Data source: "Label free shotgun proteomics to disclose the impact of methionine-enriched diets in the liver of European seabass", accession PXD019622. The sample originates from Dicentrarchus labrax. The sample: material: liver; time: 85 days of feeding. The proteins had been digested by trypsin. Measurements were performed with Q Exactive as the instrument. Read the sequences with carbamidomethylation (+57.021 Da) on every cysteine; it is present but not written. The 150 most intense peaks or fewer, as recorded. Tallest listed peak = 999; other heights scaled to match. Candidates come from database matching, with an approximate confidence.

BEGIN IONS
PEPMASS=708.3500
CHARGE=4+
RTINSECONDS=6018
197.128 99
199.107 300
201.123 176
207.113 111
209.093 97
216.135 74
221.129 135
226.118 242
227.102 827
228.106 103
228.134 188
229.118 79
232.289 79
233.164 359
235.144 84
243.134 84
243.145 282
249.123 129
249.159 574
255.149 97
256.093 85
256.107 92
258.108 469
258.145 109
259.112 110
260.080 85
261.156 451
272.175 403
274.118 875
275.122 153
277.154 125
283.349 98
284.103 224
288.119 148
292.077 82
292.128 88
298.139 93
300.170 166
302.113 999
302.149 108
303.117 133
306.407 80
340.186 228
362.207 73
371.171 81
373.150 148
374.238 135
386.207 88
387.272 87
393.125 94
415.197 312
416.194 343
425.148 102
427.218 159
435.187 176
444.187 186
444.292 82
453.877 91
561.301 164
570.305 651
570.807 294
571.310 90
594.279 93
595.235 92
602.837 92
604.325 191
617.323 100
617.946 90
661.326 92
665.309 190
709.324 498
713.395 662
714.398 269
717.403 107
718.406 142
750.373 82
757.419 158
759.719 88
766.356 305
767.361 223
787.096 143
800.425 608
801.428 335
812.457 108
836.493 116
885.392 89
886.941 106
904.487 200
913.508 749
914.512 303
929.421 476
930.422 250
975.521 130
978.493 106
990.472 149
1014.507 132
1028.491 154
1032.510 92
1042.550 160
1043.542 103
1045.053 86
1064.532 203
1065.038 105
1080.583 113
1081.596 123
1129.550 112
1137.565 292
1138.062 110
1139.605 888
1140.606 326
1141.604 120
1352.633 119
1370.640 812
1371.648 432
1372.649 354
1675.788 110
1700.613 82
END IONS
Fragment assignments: {"261.156": "y2 +NK", "374.238": "y3 +L", "665.309": "y5 +CM", "766.356": "y6 +T", "929.421": "y7 +Y", "1028.491": "y8 +V", "1129.550": "y9 +T", "1370.640": "y12 +PGS", "1137.565": "y20(2+)", "258.108": "b3 +AAD", "444.187": "b4 +W", "243.145": "y2-18", "1352.633": "y12-18", "416.194": "a4", "259.112": "b3 iso1", "767.361": "y6 iso1", "930.422": "y7 iso1", "1138.062": "y20(2+) iso1", "1371.648": "y12 iso1", "1372.649": "y12 iso2"}
Call: AADWLFTADVNKKPGSTVYTCMLNK [good]
Modified residues: only the fixed ones
Chemical formula: C126H196N32O38S2
Calculated monoisotopic mass: 2829.3830 Da
Precursor mass error: -4.3 ppm
Explained intensity: 23%
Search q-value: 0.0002
From protein: Sarcosine dehydrogenase, mitochondrial (sardh, A0A8C4NZ72)
Organism: Dicentrarchus labrax
Precursor neutral mass: 2829.371 Da
Order not shown by the fragments: A1-D3, F6-K13, P14-S16, C21-M22, N24-K25